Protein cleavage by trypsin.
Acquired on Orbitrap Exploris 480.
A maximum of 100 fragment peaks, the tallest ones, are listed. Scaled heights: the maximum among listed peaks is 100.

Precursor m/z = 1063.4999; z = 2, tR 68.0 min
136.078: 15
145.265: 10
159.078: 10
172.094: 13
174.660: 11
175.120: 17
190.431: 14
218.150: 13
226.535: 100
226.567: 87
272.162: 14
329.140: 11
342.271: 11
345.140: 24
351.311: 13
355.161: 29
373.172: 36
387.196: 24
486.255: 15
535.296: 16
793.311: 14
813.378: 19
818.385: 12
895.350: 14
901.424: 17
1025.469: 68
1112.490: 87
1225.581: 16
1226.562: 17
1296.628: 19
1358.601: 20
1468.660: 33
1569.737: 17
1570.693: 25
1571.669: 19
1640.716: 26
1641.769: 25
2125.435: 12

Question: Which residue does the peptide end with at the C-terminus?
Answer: Lysine (K)

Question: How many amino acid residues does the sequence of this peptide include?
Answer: The peptide has 21 residues.

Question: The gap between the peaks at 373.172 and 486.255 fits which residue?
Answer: The residue matching the gap of 113.083 is leucine or isoleucine (L/I), residue mass 113.084.

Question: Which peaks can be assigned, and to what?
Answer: immonium Y at 136.078; TG internal at 159.078; y2 at 218.150; TGI internal at 272.162; ATGD internal at 345.140; b4-H2O at 355.161; b4 at 373.172; b5 at 486.255; y5 at 535.296; y7 at 813.378; b10 at 901.424; y9 at 1025.469; y10 at 1112.490; y11 at 1225.581; y12 at 1296.628; y14 at 1468.660; y15 at 1569.737; y16 at 1640.716

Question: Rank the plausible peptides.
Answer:
- VDTGIATGDAISPDYDSMVAK | confident

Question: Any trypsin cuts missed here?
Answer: No missed sites.